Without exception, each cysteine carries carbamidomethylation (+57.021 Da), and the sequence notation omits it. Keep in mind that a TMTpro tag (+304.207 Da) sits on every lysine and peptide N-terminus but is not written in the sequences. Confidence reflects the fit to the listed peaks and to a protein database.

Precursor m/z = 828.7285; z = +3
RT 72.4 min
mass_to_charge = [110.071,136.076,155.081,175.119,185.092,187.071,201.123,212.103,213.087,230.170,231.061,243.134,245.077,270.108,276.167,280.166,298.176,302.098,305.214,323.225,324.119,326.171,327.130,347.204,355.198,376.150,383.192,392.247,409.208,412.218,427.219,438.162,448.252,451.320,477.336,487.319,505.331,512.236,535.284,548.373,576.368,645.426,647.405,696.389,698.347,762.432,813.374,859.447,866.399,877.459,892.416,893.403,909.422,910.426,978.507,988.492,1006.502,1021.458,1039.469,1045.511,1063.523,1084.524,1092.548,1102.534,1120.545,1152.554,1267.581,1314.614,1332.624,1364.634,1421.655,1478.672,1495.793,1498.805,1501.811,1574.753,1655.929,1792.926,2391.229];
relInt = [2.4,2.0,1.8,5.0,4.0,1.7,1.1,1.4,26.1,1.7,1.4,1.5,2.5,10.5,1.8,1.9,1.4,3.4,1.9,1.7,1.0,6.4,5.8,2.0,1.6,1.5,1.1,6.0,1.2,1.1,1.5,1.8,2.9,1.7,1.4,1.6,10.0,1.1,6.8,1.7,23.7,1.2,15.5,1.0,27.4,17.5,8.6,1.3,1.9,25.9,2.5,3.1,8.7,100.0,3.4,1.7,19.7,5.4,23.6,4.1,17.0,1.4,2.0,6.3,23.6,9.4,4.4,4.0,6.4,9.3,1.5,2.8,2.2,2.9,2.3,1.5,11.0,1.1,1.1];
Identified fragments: 175.119 (y1+ +R); 276.167 (y2+ +T); 347.204 (y3+ +A); 448.252 (y4+ +T); 535.284 (y5+ +S); 698.347 (y6+ +Y); 813.374 (y7+ +D); 910.426 (y8+ +P); 1039.469 (y9+ +E); 1152.554 (y10+ +L); 1267.581 (y11+ +D); 1364.634 (y12+ +P); 1421.655 (y13+ +G); 1478.672 (y14+ +G); 392.247 (b1+ +S); 505.331 (b2+ +L); 576.368 (b3+ +A); 647.405 (b4+ +A); 762.432 (b5+ +D); 877.459 (b6+ +D); 1006.502 (b7+ +E); 1063.523 (b8+ +G); 1120.545 (b9+ +G); 1332.624 (b11+ +PD); 1574.753 (b13+ +LE); 892.416 (y8-H2O+); 893.403 (y8-NH3+); 1021.458 (y9-H2O+); 487.319 (b2-H2O+); 859.447 (b6-H2O+); 988.492 (b7-H2O+); 1045.511 (b8-H2O+); 1102.534 (b9-H2O+); 1314.614 (b11-H2O+); 477.336 (a2+); 548.373 (a3+); 978.507 (a7+); 1092.548 (a9+); 155.081 (int(GP)); 185.092 (int(PD-CO)); 187.071 (int(AD)); 212.103 (int(GGP)); 213.087 (int(PD)); 231.061 (int(DD)); 243.134 (int(LE)); 245.077 (int(DE)); 270.108 (int(GPD)); 302.098 (int(ADD)); 326.171 (int(PDL)); 327.130 (int(GGPD)); 376.150 (int(PDY)); 383.192 (int(GPDL)); 136.076 (imm. Y); 305.214 (whole tag)
Candidate peptides:
  SLAADDEGGPDLEPDYSTATR 99%
Modifications: only the fixed ones | Formula: C98[13C]7H163N25[15N]2O42 | Explained intensity: 90% | Backbone bonds with an ion: 20 of 20 | Neutral mass: 2483.164 Da | Order not fixed by the main ion series: none

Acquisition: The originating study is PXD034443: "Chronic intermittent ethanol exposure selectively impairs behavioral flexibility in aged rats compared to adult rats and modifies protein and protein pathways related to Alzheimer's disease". The sample material stems from Rattus norvegicus. Experimental condition: material: hippocampus; time: young adult (8 weeks old at start); tmt mix: ethanol gavage and water gavage rats; fraction: 3. Digestion protease: trypsin. The instrument used was Q Exactive HF.